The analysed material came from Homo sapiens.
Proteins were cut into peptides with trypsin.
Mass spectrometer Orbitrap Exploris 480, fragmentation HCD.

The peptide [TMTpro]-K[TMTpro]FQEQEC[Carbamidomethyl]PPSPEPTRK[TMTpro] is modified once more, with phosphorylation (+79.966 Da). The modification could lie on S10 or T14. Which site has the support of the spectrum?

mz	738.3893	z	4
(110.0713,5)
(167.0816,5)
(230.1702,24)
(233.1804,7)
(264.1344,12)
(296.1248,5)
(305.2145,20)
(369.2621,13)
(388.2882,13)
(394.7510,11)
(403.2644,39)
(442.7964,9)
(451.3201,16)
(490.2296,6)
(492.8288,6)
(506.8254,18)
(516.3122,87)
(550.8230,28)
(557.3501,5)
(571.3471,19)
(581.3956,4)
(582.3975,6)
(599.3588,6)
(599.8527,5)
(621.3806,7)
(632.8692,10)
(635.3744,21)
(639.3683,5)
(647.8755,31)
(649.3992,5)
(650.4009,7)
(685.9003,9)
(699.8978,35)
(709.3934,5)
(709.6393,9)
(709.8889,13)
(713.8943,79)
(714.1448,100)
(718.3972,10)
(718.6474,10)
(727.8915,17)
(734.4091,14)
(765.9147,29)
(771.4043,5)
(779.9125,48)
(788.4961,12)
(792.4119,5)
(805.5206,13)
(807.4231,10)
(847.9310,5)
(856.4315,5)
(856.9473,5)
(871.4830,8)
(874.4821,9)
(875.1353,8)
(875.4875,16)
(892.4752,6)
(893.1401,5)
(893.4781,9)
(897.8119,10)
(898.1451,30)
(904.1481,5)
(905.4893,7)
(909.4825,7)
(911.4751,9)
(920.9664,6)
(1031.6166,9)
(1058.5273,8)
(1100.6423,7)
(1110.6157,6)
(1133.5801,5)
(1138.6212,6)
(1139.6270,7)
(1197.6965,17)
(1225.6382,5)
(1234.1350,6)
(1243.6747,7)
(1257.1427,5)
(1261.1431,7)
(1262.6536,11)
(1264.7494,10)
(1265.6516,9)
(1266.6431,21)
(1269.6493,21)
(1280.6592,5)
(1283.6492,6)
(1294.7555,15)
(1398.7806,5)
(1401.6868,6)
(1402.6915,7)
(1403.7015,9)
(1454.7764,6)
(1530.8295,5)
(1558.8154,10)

Fits S10, not T14: y4++ at 403.2644, y6++ at 516.3122 and y4 at 805.5206. The modification lies on S10, hence [TMTpro]-K[TMTpro]FQEQEC[Carbamidomethyl]PPS[Phospho]PEPTRK[TMTpro].

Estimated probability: 99%
Explained peaks: 451.32 y1, 805.52 y4, 403.26 y4++, 1031.62 y6, 516.31 y6++, 369.26 b1++, 442.80 b2++, 506.83 b3++, 571.35 b4++, 635.37 b5++, 1398.78 b6, 699.90 b6++, 1558.82 b7, 779.91 b7++, 788.50 y4-NH3, 394.75 y4-NH3++, 1100.64 y7-H3PO4, 550.82 y7-H3PO4++, 1197.70 y8-H3PO4, 1294.76 y9-H3PO4, 647.88 y9-H3PO4++, 1454.78 y10-H3PO4, 727.89 y10-H3PO4++, 792.41 y11-H3PO4++, 920.97 y13-H3PO4++, 1058.53 y15-H3PO4++, 771.40 b7-NH3++, 911.48 b10-H3PO4++, 1530.83 a7, 713.89 parent-H3PO4++++, 305.21 whole tag, 714.14 parent-H3PO4++++ 13C